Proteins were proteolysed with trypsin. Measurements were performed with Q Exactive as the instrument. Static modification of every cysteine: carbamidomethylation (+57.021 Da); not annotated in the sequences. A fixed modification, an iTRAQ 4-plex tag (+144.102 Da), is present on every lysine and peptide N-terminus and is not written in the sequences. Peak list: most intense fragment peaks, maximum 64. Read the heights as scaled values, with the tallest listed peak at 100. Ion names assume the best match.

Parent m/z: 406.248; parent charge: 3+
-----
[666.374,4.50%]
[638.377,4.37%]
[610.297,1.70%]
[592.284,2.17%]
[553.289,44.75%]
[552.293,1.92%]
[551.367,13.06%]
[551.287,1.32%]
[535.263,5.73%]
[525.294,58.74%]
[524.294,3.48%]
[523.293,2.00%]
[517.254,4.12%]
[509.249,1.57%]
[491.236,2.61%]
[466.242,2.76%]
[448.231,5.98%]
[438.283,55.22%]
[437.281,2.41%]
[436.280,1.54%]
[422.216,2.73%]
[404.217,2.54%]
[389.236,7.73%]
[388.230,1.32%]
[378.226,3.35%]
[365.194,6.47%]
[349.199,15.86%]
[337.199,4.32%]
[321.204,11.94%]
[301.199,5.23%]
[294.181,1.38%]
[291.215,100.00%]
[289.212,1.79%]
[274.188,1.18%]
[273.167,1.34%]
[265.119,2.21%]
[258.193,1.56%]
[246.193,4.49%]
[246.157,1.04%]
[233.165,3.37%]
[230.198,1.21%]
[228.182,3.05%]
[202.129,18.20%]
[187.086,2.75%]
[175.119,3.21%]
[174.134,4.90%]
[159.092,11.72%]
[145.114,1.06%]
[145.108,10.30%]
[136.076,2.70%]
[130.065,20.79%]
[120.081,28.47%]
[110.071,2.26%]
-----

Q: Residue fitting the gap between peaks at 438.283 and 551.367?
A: Here the gap is 113.084, a match for leucine or isoleucine (L/I) with its residue mass of 113.084.

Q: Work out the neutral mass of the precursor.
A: Computed: 1215.722 Da. Method: (m/z − 1.00728) × 3.

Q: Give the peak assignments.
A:
120.081 immonium F
145.108 intact tag
174.134 a1
202.129 b1
274.188 y1-NH3
291.215 y1
321.204 a2
349.199 b2
378.226 a3
438.283 y2
525.294 a4
551.367 y3
553.289 b4
638.377 a5
666.374 b5

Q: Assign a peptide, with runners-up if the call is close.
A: GFGFILFK (99%)

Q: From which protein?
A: Heterogeneous nuclear ribonucleoprotein A/B (Hnrnpab, Q99020), residues 117 to 124.

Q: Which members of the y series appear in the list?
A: y1, y2 and y3.

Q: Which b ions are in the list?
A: b1, b2, b4 and b5.